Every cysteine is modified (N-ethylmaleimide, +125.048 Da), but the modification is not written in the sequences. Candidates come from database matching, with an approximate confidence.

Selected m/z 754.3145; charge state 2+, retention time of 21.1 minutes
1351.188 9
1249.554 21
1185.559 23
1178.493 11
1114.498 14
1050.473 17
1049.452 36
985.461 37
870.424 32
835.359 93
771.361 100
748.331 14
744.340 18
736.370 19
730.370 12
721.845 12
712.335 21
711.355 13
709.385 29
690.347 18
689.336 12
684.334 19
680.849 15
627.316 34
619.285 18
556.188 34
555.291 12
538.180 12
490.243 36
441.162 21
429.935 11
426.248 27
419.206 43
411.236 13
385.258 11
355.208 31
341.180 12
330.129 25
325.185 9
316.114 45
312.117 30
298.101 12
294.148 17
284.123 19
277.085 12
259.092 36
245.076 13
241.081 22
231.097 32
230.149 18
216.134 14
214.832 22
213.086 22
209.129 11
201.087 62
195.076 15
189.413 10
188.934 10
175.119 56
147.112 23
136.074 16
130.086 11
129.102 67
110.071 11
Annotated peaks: 771.361 y7-64 | 835.359 y7 | 175.119 y1 | 316.114 internal-AED | 419.206 y3 | 985.461 y9-64 | 259.092 b2 | 1049.452 y9 | 490.243 y4 | 556.188 b5-18 | 231.097 a2 | 870.424 y8-64 | 355.208 y3-64 | 312.117 b3-18 | 426.248 y4-64 | 330.129 b3 | 241.081 b2-18 | 441.162 b4-18 | 684.334 y6-64 | 619.285 y5 | 748.331 y6 | 1114.498 y10-64 | 555.291 y5-64 | 298.101 internal-AED-18 | 1178.493 y10
Candidate: EEAEDVSEEAPM[Oxidation]R (near certain)
Molecular formula: C59H94N16O28S | Calculated mass: 1506.6144 Da | Explained intensity: 54% | Bonds covered: 9 of 12 | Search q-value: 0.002 | Measured neutral mass: 1506.614 Da | Order not fixed by the main ion series: D5-V6, P11-M12

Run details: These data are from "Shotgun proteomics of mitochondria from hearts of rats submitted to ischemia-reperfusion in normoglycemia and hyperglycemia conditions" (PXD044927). The sample was prepared from Rattus norvegicus. Study of how hyperglycemia affects heart sensitivity to ischemia-reperfusion. Isolated rat hearts were perfused ex vivo with normoglycemic or hyperglycemic Krebs-Henseleit buffer and submitted to ischemia-reperfusion, and cardiac mitochondria were analysed by label-free shotgun proteomics. Conditions of this sample: material: cardiac mitochondria; treatment: ex vivo ischemia-reperfusion; medium: hyperglycemic Krebs-Henseleit buffer. Digestion: trypsin. Instrument = Q Exactive HF.